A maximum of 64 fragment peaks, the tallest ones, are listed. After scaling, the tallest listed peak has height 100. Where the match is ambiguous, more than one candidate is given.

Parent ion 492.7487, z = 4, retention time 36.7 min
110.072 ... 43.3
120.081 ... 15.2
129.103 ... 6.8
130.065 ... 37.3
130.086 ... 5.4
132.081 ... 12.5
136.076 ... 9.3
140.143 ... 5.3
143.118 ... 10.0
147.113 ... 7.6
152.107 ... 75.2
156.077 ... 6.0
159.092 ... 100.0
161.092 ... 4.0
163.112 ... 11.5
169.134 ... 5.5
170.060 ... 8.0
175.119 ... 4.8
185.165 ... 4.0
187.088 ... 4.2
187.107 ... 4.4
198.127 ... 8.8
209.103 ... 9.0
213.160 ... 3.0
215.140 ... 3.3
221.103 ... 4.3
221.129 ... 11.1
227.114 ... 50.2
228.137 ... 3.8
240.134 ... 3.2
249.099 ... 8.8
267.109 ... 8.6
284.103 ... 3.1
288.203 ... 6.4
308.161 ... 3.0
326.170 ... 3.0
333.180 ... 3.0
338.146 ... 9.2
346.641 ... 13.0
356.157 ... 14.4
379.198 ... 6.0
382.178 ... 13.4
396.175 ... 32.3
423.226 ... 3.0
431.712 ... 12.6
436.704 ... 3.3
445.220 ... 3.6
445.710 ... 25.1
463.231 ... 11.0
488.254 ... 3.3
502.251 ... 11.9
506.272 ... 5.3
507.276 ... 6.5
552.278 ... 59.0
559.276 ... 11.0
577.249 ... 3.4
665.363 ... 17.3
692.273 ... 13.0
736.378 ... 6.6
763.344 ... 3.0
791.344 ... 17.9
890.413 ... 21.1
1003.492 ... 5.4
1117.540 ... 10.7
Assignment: TSNHHDVVLNWLK[+68.0262]EHA, 99%
Calculated monoisotopic mass: 1966.9650 Da
Error: +0.4 ppm
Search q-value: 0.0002
Species: Escherichia coli
Observed mass: 1966.966 Da
Order taken from the database: T1-H5, H15-A16
Annotation: 110.07 [imm. H], 159.09 [imm. W], 161.09 [a2], 185.17 [internal VL-CO], 209.10 [y2-H2O], 213.16 [internal VL], 227.11 [y2], 249.10 [internal EH-H2O], 267.11 [internal EH], 308.16 [internal K[+68.0262]E-H2O], 326.17 [internal K[+68.0262]E], 338.15 [y3-H2O], 346.64 [b6(2+)], 356.16 [y3], 396.18 [b7(2+)], 436.70 [b8-H2O(2+)], 445.22 [internal K[+68.0262]EH-H2O], 445.71 [b8(2+)], 463.23 [internal K[+68.0262]EH], 502.25 [b9(2+)], 552.28 [y4], 559.28 [b10(2+)], 577.25 [b5], 665.36 [y5], 692.27 [b6], 763.34 [a7], 791.34 [b7], 890.41 [b8], 1003.49 [b9], 1117.54 [b10]

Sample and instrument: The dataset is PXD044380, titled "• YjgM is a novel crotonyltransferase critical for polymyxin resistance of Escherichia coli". Sample origin: Escherichia coli. Sample details: material: whole-cell protein; genotype: wild type; extract: crotonyl-lysine peptide enrichment. The digestion used trypsin. These are HCD spectra acquired on Q Exactive.